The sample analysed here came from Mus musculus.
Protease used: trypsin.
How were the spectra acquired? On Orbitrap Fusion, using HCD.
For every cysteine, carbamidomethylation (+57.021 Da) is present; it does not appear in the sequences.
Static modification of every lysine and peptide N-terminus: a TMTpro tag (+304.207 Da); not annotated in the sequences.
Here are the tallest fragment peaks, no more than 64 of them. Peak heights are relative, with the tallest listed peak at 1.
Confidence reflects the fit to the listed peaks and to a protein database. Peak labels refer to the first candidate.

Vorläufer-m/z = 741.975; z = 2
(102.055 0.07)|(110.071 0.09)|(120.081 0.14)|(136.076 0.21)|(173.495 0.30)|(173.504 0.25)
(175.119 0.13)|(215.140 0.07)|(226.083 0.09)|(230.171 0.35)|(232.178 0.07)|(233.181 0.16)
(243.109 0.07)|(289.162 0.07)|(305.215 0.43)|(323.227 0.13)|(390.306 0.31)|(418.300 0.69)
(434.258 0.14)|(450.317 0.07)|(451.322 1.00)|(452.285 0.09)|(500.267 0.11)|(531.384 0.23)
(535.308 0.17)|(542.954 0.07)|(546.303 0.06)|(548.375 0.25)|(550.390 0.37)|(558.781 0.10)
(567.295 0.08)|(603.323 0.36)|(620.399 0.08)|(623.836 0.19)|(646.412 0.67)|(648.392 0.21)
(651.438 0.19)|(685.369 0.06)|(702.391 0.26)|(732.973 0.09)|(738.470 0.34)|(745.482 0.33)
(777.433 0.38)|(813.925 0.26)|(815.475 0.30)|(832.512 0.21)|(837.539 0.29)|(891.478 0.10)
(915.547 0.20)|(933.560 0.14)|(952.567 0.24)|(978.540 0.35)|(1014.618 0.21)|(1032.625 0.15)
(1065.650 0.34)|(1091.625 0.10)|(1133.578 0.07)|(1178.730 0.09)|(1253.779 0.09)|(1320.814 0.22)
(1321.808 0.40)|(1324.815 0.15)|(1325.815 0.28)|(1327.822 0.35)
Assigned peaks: 451.32 = y1 +K, 550.39 = y2 +V, 651.44 = y3 +T, 738.47 = y4 +S, 837.54 = y5 +V, 952.57 = y6 +D, 1065.65 = y7 +I, 418.30 = b1 +I, 531.38 = b2 +I, 646.41 = b3 +D, 745.48 = b4 +V, 832.51 = b5 +S, 933.56 = b6 +T, 1032.63 = b7 +V, 915.55 = b6-18, 1014.62 = b7-18, 390.31 = a1, 732.97 = prec-18^2+, 305.22 = tag ion
Best hit: IIDVSTVK
Posterior probability: 99%
Calculated mass: 1481.9314 Da; Matched intensity: 46%; Bond coverage: 7 of 7; Protein: Oligoribonuclease, mitochondrial (Rexo2, Q9D8S4); Residues: 166-173; Organism: Mus musculus; Residues the ladder does not order: none